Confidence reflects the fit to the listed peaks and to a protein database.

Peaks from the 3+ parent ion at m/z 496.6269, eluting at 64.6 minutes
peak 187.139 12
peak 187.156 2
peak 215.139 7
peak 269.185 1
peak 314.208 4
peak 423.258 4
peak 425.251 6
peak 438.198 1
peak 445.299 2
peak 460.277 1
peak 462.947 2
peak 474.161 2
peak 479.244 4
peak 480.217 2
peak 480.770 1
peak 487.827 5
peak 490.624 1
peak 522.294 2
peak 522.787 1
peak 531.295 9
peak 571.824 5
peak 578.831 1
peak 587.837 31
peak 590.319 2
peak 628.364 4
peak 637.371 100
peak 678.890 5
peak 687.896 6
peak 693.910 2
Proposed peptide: TLVITDKEKAEKL
How sure: 99%
Mods: none
Formula: C66H118N16O22
Theoretical neutral mass: 1486.8607 Da
Mass error: -1.2 ppm
Intensity explained: 81%
Bonds covered: 8 of 12
Protein match: Large ribosomal subunit protein eL38 (RPL38, P63173)
Location: 44-56
Organism: Homo sapiens
Measured neutral mass: 1486.859 Da
Peak identities: 215.139 is b2; 314.208 is b3; 423.258 is y7++; 425.251 is y11+++; 460.277 is y4; 462.947 is y12+++; 480.770 is y8++; 490.624 is parent-H2O+++; 522.294 is y9-H2O++; 522.787 is y9-NH3++; 531.295 is y9++; 578.831 is y10-H2O++; 587.837 is y10++; 628.364 is y11-H2O++; 637.371 is y11++; 678.890 is b12++; 693.910 is y12++

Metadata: Biological source: Homo sapiens. Recorded for this sample: material: peripheral blood mononuclear cells; clinical group: acute myeloid leukemia; extract: HLA-bound peptides (immunoprecipitation). The spectra come from peptides that were not subjected to protease digestion. Which fragmentation method? CID.